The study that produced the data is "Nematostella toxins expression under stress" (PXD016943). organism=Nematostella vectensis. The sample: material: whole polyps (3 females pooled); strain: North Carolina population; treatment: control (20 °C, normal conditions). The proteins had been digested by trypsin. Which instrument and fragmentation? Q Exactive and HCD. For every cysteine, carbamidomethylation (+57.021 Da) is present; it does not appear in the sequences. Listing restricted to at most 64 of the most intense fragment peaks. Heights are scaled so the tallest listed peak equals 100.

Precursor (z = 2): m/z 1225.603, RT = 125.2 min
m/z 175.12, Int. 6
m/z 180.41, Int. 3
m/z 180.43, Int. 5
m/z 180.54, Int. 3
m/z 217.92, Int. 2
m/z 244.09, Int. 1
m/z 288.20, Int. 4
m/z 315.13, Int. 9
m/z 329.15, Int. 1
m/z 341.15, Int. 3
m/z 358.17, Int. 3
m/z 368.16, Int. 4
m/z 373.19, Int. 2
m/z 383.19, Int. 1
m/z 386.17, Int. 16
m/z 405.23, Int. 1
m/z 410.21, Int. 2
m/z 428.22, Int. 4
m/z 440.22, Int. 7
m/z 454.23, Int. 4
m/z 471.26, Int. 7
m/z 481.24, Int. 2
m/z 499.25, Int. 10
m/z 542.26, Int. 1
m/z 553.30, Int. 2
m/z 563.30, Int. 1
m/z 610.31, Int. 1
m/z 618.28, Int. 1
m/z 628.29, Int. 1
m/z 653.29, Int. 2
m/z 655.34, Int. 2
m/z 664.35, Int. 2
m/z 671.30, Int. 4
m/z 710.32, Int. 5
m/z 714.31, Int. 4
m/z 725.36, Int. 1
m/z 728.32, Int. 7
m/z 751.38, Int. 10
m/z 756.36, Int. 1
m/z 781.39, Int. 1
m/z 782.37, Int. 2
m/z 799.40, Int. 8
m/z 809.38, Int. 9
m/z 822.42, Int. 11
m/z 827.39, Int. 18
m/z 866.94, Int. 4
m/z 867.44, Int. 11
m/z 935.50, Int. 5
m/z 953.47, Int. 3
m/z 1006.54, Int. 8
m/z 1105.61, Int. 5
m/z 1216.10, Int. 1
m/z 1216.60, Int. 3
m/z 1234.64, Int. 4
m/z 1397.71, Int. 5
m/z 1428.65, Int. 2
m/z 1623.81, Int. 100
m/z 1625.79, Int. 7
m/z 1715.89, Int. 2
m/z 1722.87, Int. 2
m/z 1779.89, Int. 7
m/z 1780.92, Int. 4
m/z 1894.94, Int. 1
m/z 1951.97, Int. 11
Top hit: AGADAIGDGVPEYEVALASTSAMVR
Chance of being right: 99%
Cleavages seen: 18 of 24; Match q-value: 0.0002; Protein's organism: Nematostella vectensis; Observed mass: 2449.191 Da; Residues whose order the peaks leave open: A1-D4, P11-E12, S21-A22, M23-V24
Marked peaks: 175.12 y1 +R, 405.23 y3 +MV, 563.30 y5 +SA, 664.35 y6 +T, 751.38 y7 +S, 822.42 y8 +A, 935.50 y9 +L, 1006.54 y10 +A, 1105.61 y11 +V, 1234.64 y12 +E, 1397.71 y13 +Y, 1623.81 y15 +PE, 1722.87 y16 +V, 1779.89 y17 +G, 1894.94 y18 +D, 1951.97 y19 +G, 315.13 b4, 386.17 b5 +A, 499.25 b6 +I, 671.30 b8 +GD, 728.32 b9 +G, 827.39 b10 +V, 368.16 b5-H2O, 481.24 b6-H2O, 653.29 b8-H2O, 710.32 b9-H2O, 809.38 b10-H2O, 358.17 a5, 799.40 a10, 1216.60 prec-H2O++, 244.09 int(GAD), 329.15 int(GDGV), 383.19 int(GVPE), 618.28 int(PEYEV)